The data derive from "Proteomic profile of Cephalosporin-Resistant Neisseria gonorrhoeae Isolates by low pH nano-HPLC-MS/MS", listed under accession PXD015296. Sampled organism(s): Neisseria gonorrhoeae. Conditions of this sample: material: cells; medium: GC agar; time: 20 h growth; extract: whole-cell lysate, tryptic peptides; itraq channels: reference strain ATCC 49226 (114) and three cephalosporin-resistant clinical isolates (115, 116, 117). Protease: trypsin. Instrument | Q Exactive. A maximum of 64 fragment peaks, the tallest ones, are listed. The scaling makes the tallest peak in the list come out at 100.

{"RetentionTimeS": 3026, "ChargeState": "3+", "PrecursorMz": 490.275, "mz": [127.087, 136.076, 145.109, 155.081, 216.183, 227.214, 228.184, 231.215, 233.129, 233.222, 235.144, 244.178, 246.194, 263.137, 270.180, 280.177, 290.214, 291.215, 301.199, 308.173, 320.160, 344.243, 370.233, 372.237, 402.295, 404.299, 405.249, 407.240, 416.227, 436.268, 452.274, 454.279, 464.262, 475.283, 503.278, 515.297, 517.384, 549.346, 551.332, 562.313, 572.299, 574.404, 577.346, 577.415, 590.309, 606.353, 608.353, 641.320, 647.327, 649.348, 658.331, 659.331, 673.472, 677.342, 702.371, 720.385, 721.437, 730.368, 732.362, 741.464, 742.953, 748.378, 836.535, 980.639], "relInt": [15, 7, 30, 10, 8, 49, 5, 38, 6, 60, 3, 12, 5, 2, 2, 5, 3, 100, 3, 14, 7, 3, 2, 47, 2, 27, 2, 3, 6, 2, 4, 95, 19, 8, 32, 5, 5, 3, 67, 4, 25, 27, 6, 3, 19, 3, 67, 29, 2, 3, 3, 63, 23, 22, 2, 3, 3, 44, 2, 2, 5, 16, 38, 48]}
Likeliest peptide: [+144.1021]-VQMSSAIGPYK[+144.1021]
Assignment confidence: very strong
Formula: C60[13C]6H109N15[15N]2O18S; Measured neutral mass: 1467.803 Da; Residues the ladder does not order: none
Fragment annotation: 127.087 is int. GP-CO | 136.076 is imm. Y | 145.109 is intact tag | 155.081 is int. GP | 216.183 is a1+ | 244.178 is b1+ | 291.215 is y1+ | 344.243 is a2+ | 372.237 is b2+ | 436.268 is y2-H2O+ | 454.279 is y2+ | 475.283 is a3+ | 503.278 is b3+ | 551.332 is y3+ | 562.313 is a4+ | 572.299 is b4-H2O+ | 590.309 is b4+ | 608.353 is y4+ | 649.348 is a5+ | 659.331 is b5-H2O+ | 677.342 is b5+ | 720.385 is a6+ | 721.437 is y5+ | 730.368 is b6-H2O+ | 748.378 is b6+